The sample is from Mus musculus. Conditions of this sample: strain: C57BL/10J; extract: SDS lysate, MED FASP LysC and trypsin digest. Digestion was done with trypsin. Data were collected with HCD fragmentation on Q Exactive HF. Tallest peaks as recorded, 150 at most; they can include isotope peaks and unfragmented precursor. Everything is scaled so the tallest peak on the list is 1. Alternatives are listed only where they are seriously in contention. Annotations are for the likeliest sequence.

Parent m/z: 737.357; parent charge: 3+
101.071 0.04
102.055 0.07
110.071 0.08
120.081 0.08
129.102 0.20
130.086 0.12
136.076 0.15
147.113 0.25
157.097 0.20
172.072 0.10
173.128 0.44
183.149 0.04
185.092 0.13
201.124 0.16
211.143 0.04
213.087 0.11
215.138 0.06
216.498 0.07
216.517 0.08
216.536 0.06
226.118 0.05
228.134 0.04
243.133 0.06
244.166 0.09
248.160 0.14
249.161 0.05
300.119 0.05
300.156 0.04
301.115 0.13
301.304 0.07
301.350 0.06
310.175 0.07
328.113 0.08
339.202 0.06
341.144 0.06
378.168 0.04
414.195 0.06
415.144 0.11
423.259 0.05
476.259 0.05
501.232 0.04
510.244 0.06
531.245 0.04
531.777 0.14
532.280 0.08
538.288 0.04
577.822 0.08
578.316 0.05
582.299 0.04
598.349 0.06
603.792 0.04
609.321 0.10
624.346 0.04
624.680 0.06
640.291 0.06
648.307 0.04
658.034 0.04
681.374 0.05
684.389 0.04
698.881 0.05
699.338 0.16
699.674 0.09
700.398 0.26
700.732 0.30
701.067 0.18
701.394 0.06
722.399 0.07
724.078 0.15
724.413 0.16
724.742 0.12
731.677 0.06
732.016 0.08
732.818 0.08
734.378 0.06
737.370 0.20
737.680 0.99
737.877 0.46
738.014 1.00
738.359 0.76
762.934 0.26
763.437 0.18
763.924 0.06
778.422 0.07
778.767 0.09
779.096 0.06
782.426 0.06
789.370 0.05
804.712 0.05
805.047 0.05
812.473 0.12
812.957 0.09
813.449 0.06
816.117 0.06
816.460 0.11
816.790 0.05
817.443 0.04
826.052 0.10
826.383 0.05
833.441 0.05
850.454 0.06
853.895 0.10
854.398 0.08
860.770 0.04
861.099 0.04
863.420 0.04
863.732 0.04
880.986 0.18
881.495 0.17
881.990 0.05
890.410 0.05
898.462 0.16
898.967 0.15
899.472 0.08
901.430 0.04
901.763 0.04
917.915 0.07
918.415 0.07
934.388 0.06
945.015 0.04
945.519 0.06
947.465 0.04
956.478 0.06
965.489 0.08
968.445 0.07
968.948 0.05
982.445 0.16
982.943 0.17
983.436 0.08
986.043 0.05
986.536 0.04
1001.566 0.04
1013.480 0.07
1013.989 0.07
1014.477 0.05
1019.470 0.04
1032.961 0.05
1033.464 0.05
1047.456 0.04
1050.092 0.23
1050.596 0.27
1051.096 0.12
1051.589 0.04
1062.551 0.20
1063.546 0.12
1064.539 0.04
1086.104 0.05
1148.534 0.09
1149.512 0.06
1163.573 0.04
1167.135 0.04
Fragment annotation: y1+ +K at 147.113, y2+ +Y at 310.175, y3+ +L at 423.259, y4+ +D at 538.288, y5+ +A at 609.321, y6+ +L at 722.399, y7+ +Q at 850.454, y8+ +D at 965.489, y9+ +P at 1062.551, y9++ at 531.777, y10+ +T at 1163.573, y10++ at 582.299, y15++ at 898.462, y17++ +DD at 1013.480, b2+ +SP at 185.092, b3+ +D at 300.119, b4+ +D at 415.144, b8+ at 934.388, b9+ +I at 1047.456, b10+ +T at 1148.534, y1-H2O+ at 129.102, y1-NH3+ at 130.086, y7-NH3+ at 833.441, y8-H2O+ at 947.465, a2+ at 157.097, a9+ at 1019.470, precursor-NH3+++ at 731.677, int(LAD) at 300.156, int(PDD) at 328.113, int(PDQ) at 341.144, int(PDQLAD) at 640.291, int(P(ox)SRYIT) at 734.378, imm(Q) at 101.071, imm(Y) at 136.076, y9++ M+1 at 532.280, precursor-NH3+++ M+1 at 732.016, y15++ M+1 at 898.967, y15++ M+2 at 899.472, y17++ M+1 at 1013.989, y9+ M+1 at 1063.546
Candidates, best first:
1. SPDDP(ox)SRYITPDQLADLYK [moderate]
Measured neutral mass: 2209.049 Da